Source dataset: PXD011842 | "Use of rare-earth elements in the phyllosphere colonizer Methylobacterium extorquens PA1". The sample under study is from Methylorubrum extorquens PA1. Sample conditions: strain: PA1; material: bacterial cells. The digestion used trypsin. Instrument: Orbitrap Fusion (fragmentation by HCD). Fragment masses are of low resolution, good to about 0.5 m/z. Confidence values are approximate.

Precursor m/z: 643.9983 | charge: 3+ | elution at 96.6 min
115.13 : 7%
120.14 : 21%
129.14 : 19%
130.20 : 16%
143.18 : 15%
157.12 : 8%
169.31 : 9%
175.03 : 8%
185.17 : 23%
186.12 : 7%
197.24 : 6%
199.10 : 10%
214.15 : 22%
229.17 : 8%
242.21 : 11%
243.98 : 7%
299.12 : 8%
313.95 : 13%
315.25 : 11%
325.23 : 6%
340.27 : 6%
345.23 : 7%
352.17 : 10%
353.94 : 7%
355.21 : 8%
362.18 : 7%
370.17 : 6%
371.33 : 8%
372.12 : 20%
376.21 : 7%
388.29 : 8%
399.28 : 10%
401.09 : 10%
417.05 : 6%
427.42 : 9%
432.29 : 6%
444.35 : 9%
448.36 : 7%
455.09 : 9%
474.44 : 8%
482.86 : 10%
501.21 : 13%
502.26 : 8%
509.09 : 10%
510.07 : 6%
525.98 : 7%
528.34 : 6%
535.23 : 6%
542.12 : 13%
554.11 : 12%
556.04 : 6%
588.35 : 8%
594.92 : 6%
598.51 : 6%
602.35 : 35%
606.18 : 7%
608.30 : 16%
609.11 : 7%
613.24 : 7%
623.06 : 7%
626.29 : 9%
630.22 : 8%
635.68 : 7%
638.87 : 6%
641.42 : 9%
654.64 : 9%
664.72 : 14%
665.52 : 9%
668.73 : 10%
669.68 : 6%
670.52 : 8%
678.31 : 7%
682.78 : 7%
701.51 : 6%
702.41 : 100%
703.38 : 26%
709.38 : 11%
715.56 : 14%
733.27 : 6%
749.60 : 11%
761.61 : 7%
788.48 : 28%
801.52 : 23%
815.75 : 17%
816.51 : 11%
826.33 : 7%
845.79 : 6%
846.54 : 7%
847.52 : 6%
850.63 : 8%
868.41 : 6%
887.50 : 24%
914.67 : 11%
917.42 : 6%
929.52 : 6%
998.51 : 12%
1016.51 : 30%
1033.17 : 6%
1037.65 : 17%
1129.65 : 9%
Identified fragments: 315.25 = y3 +PAK, 372.12 = y4 +G, 501.21 = y5 +E, 588.35 = y6 +S, 702.41 = y8 +GG, 801.52 = y9 +V, 914.67 = y10 +L, 185.17 = b2 +SP, 427.42 = b4 +EI, 542.12 = b5 +D, 641.42 = b6 +V, 788.48 = b7 +F, 887.50 = b8 +V, 1016.51 = b9 +E, 509.09 = b9²⁺, 1129.65 = b10 +L, 715.56 = b14²⁺, 129.14 = y1-H2O, 355.21 = y4-NH3, 157.12 = a2, 399.28 = a4, 120.14 = F immonium, 703.38 = y8 isotope
Top candidate: SPEIDVFVELVGGSEGPAK (0.99)
Share of listed intensity explained: 39%; Neutral mass: 1928.973 Da